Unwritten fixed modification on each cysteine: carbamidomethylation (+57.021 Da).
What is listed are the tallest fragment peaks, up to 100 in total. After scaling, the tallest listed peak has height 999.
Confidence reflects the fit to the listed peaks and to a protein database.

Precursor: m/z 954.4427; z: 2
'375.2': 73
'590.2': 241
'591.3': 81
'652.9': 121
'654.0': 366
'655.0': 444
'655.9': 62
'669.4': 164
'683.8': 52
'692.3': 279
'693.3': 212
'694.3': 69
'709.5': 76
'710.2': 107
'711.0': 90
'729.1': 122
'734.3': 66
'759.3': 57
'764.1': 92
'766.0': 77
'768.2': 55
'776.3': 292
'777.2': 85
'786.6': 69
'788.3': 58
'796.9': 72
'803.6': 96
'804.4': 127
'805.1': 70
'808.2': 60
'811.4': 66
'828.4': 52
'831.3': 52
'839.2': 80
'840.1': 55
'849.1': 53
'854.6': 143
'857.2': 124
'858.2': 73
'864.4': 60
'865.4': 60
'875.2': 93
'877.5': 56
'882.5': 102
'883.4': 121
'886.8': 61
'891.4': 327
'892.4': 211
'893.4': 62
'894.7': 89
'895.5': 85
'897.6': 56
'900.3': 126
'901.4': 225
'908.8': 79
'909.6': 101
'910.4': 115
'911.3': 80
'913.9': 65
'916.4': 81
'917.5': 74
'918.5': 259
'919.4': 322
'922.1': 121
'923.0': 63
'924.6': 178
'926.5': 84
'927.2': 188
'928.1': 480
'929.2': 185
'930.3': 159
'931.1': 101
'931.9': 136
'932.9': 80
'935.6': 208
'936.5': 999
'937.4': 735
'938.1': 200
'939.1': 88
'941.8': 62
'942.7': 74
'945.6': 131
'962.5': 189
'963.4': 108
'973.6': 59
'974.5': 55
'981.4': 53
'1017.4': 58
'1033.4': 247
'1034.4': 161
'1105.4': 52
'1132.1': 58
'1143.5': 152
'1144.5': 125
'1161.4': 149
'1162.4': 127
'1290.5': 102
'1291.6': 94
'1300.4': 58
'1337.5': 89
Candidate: EATTSQEGAAADWSQSIR
How sure: 99%
Share of listed intensity explained: 23% | Bonds covered: 8 of 17 | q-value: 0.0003 | Precursor neutral mass: 1906.871 Da
Labelled peaks: 375.2 [y3], 590.2 [y5], 591.3 [y5 isotope], 759.3 [y6-NH3], 776.3 [y6], 777.2 [y6 isotope], 857.2 [b9-H2O], 875.2 [b9], 891.4 [y7], 892.4 [y7 isotope], 945.6 [p-H2O++], 962.5 [y8], 963.4 [y8 isotope], 1017.4 [b11], 1033.4 [y9], 1034.4 [y9 isotope], 1143.5 [y11-H2O], 1161.4 [y11], 1162.4 [y11 isotope], 1290.5 [y12], 1291.6 [y12 isotope], 1300.4 [b13-H2O]

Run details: The proteins had been digested by trypsin. Tandem mass spectra were obtained by CID. Fragment tolerance: 0.5 m/z.